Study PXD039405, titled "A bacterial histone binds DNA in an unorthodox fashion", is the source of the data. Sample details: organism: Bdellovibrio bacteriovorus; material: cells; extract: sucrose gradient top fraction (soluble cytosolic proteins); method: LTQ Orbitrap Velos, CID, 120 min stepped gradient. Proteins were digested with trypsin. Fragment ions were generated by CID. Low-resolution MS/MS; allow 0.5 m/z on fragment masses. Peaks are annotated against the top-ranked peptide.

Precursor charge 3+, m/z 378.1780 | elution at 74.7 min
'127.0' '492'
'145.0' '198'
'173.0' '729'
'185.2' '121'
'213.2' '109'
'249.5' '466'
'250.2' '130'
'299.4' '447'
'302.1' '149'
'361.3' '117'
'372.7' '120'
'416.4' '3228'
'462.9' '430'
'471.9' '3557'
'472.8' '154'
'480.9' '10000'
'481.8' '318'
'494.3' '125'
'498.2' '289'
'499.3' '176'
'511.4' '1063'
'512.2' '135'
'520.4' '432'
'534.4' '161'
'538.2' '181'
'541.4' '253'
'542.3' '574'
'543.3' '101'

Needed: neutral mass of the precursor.
Taking the proton mass 1.00728 off the m/z and then multiplying by 3 gives 1131.512 Da.

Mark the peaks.
y3 +HWR at 498.2, y4²⁺ +V at 299.4, y6²⁺ +SF at 416.4, y7²⁺ +E at 480.9, b2 +GD at 173.0, y7-H2O²⁺ at 471.9

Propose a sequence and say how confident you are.
GDESFVHWR - almost certain

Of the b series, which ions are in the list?
b2.

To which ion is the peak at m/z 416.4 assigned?
m/z 416.4 is labelled y6²⁺, which refers to the last 6 residues (SFVHWR), charge 2+.

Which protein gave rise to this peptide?
Phospholipase (B9G79_11260, A0A1Z3N9F4, Bdellovibrio bacteriovorus), residues 499 to 507.